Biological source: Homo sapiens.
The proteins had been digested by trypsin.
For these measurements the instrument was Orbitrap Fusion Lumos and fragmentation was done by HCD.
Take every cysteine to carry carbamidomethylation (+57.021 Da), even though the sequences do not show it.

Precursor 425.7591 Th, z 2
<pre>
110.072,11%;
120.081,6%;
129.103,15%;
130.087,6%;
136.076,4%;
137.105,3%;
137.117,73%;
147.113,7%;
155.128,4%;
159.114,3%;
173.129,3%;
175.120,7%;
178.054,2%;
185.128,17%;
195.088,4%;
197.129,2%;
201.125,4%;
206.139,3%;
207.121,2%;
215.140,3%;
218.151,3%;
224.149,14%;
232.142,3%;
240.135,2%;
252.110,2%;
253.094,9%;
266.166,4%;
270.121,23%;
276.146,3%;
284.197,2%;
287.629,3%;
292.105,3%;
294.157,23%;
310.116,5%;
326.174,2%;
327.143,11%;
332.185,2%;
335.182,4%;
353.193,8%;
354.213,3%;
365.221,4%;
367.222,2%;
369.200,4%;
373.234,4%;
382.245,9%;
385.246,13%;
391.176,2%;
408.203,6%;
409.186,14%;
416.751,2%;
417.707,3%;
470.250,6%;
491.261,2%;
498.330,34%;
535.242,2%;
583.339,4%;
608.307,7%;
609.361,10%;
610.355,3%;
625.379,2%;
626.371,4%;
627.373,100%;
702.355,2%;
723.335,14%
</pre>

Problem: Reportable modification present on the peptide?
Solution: Yes, this peptide has a heavy SILAC label on K2 and a heavy SILAC label on R7.

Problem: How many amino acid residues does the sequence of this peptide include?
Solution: 7 residues.

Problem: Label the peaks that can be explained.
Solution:
y1	185.128
b2-H2O	206.139
b2-NH3	207.121
b2	224.149
y2	284.197
b3-H2O	335.182
b3	353.193
y6++	382.245
y3	385.246
y4	498.330
y5-H2O	609.361
y5	627.373

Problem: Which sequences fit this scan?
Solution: SK[+8.0142]EITVR[+10.0083]
Assignment confidence: 0.99

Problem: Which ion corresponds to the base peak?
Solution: At m/z 627.373 the ion is y5, which denotes the last 5 residues (EITVR), charge 1+.